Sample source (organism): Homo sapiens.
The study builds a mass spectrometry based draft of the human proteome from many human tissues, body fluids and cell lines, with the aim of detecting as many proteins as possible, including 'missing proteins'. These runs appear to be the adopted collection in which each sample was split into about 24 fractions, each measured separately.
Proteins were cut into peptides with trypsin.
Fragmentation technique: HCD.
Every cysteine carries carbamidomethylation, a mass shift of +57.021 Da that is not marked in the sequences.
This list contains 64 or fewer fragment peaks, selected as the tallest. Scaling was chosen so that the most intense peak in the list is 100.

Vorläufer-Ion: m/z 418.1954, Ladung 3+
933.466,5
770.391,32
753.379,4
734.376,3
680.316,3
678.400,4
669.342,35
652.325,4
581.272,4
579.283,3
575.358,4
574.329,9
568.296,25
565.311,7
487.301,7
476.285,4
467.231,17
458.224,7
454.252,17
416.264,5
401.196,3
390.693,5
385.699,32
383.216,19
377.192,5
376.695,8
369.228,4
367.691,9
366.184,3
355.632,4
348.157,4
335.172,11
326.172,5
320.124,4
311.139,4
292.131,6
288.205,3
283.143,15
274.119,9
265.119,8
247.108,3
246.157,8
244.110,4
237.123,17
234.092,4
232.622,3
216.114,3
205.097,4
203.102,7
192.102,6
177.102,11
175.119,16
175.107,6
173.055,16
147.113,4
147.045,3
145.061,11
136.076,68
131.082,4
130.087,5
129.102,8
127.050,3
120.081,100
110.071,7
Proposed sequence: N(deam)GFYTTNAHAR (0.99)
Modified residues: deamidation on N1
Precursor mass error: +0.9 ppm
Intensity explained: 76%
Cleavages seen: 9 of 10
Source protein: N-acetylgalactosamine-6-sulfatase (GALNS, P34059)
Location: 95-105
Measured neutral mass: 1251.564 Da
Order taken from the database: N1-G2
Matched peaks: 175.119 y1; 246.157 y2; 383.216 y3; 454.252 y4; 568.296 y5; 669.342 y6; 335.172 y6 2+; 770.391 y7; 385.699 y7 2+; 467.231 y8 2+; 173.055 b2; 320.124 b3; 326.172 y6-H2O 2+; 376.695 y7-H2O 2+; 458.224 y8-H2O 2+; 145.061 a2; 292.131 a3; 175.107 int(TT-CO); 177.102 int(GF-CO); 203.102 int(TT); 205.097 int(GF); 237.123 int(YT-CO); 247.108 int(YT-H2O); 265.119 int(YT); 283.143 int(FY-CO); 311.139 int(FY); 110.071 H immonium; 120.081 F immonium; 136.076 Y immonium
Probable co-eluting peptide: NIHESVSAQIR (3+, m/z 418.56): 288.205 y2; 416.264 y3; 487.301 y4; 574.329 y5; 581.272 b5